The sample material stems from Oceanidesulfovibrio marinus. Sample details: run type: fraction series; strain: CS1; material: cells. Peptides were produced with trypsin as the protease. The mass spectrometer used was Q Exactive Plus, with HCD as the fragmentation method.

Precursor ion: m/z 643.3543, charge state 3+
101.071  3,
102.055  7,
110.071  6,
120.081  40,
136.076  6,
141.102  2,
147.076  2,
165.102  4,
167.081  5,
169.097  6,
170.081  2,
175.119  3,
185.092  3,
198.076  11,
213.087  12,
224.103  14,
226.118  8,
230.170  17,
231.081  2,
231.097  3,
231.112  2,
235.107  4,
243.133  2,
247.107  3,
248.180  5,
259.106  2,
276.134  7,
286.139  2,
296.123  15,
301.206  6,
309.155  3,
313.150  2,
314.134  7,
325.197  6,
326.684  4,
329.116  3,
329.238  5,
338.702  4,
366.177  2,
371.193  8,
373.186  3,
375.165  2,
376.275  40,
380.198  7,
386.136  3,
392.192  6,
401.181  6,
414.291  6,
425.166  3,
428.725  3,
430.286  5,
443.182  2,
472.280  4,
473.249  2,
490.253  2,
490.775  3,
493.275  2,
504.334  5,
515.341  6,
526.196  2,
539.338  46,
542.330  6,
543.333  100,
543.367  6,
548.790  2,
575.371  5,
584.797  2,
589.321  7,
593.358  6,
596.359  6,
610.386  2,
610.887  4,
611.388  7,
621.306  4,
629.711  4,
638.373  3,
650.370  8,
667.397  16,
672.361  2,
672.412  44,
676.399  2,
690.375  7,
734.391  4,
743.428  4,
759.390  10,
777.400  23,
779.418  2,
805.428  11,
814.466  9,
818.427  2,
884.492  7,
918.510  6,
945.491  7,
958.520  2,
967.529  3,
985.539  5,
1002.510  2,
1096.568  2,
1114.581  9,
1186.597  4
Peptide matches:
  [TMT6plex]-VTLEPDTEFQYK[TMT6plex], probability 99%
Modifications: a TMT 6/10/11-plex tag on the N-terminus and a TMT 6/10/11-plex tag on K12
Formula: C83[13C]8H140N16[15N]2O27
Error: +3.4 ppm
Matched intensity: 39%
Cleavages seen: 10 of 11
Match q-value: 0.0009
Precursor neutral mass: 1927.041 Da
Peak assignments: 376.275 y1, 539.338 y2, 667.397 y3, 814.466 y4, 329.238 b1, 430.286 b2, 543.367 b3, 672.412 b4, 884.492 b6, 985.539 b7, 1114.581 b8, 650.370 y3-NH3, 967.529 b7-H2O, 1096.568 b8-H2O, 296.123 int(PDT-H2O), 314.134 int(PDT), 101.071 immonium Q, 102.055 immonium E, 120.081 immonium F, 136.076 immonium Y, 230.170 tag ion